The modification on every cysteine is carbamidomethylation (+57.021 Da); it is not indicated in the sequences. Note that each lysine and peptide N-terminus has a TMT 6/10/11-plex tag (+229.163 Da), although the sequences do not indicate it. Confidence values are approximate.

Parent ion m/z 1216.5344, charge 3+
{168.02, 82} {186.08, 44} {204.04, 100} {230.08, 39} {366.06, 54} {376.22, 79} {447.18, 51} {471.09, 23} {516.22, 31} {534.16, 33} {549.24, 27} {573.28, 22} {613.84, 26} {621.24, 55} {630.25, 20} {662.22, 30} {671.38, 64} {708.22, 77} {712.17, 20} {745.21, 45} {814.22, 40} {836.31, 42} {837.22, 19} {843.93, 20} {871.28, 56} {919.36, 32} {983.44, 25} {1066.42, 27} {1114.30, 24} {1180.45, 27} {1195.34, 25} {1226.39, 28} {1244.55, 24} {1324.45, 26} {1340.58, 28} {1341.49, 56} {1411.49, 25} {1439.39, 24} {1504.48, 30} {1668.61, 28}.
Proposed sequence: GTGAGGDS(ph)GPEEDYLSLGAEACNFM(ox)QSSSAK
Conf.: 0.99
Competing matches: nothing close
PTMs: phosphorylation on S8 and oxidation on M25 | Molecular formula: C142[13C]8H234N37[15N]2O60PS2 | Mass error: -0.9 ppm | Bonds covered: 17 of 30 | Protein: Synaptopodin-2 (SYNPO2, Q9UMS6) | Observed mass: 3646.581 Da
Labelled peaks: 376.22 y1, 708.22 y5, 871.28 b9-H3PO4, 1341.49 b13-H3PO4, 621.24 y4, 447.18 y2, 745.21 b7, 836.31 y6, 814.22 b8-H3PO4, 534.16 y3, 516.22 b4, 1504.48 b14-H3PO4, 1340.58 y22++, 1226.39 b12-H3PO4, 1066.42 b10, 549.24 b11-H3PO4++, 1324.45 b12, 613.84 b12-H3PO4++ or y9-H2O++, 1195.34 b11, 1411.49 a13, 983.44 y7, 1439.39 b13, 1244.55 y9, 573.28 b5, 630.25 b6, 837.22 y6 isotope

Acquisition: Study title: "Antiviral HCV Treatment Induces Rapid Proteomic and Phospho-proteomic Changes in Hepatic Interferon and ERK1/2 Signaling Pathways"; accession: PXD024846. Taxon: Homo sapiens. The sample: material: liver biopsy; clinical group: chronic hepatitis C virus infection; treatment: before and after direct-acting antiviral therapy mixed in TMT plex. Recorded on Orbitrap Fusion. Fragment tolerance: 0.5 m/z.